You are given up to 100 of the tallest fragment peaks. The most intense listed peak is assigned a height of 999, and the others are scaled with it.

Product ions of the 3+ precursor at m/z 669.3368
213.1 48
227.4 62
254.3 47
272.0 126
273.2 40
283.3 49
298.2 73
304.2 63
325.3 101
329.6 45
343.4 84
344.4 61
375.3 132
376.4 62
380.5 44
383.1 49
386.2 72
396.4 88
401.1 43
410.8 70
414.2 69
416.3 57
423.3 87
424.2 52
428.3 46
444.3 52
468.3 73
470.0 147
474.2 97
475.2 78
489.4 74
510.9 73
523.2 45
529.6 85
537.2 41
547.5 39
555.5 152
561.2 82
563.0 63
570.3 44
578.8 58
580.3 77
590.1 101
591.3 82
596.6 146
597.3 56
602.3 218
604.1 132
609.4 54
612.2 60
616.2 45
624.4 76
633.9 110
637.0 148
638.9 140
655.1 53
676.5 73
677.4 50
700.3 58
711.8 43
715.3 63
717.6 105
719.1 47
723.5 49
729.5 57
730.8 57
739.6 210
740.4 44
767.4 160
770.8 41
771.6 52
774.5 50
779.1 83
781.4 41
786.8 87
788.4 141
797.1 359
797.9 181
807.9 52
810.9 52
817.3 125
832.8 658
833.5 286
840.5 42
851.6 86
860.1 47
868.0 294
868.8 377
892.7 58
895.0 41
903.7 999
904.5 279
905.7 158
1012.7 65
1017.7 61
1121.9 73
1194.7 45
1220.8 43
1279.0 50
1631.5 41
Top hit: SLAAADFQGKGDQDQVSIR (prob. 0.99)
Mods: none | Formula: C84H136N26O31 | Monoisotopic mass: 2004.9865 Da | Error: +1.0 ppm | Protein match: Golgi associated RAB2 interactor protein-like Rab2B-binding domain-containing protein (A0A4X1TJY4) | Residues whose order the peaks leave open: S1-L2, Q8-K10, G11-D12, I18-R19
Interpreted peaks: 272.0 b3, 343.4 b4, 375.3 y3, 396.4 b5-H2O, 414.2 b5, 423.3 y7++, 474.2 y4, 555.5 y15+++, 602.3 y5, 676.5 b7, 700.3 y6-NH3, 717.6 y6, 739.6 y13++, 797.1 y14++, 832.8 y15++, 860.1 b17++, 868.0 y16++, 903.7 y17++, 1017.7 y9

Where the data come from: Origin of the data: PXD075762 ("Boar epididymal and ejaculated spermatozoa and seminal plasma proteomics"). Origin (species): Sus scrofa domesticus. Experimental condition: strain: Pietrain; material: epididymal spermatozoa; health: mature fertile; fraction: gel band 19; extract: SDS extraction, SDS-PAGE in-gel tryptic digest. The proteins were cleaved with trypsin. Mass spectrometer: LTQ Orbitrap Velos. Fragmentation method: CID. Fragment masses are of low resolution, good to about 0.5 m/z.